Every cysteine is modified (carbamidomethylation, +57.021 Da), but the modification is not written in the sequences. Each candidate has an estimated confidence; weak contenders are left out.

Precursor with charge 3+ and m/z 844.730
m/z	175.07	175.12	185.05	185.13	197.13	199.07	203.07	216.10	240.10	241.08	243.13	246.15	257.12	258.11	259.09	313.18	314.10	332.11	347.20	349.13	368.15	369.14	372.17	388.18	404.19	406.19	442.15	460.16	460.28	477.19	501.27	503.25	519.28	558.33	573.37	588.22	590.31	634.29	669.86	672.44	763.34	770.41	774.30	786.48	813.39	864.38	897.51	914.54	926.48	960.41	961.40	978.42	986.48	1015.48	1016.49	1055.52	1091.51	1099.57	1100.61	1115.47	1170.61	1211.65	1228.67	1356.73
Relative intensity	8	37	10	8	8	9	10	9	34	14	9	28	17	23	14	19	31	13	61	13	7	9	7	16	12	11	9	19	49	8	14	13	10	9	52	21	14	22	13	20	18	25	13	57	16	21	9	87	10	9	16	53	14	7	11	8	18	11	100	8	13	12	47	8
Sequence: IAQLEEELEEEQINTEMVNDR 99%
Bond coverage: 13 of 20; From protein: Myosin-9 (MYH9, A0A671YDP7); Location: 1757-1777; Organism: Sparus aurata; Measured neutral mass: 2531.168 Da; Stretches of unproven order: I1-A2, L4-E7, E10-Q12, N19-D20
What each peak is: y1 (175.12), b2 (185.13), b3 (313.18), int(LEE) (372.17), y3 (404.19), y4 (503.25), y5 (634.29), y6 (763.34), b7 (813.39), y7 (864.38), b8 (926.48), y8-18 (960.41), y8-17 (961.40), y8 (978.42), b9 (1055.52), y9 (1091.51)

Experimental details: Sample organism: Sparus aurata. Experimental condition: material: skin mucus; treatment: hypoxia. Protein digestion was performed with trypsin. The peptides were measured on Q Exactive.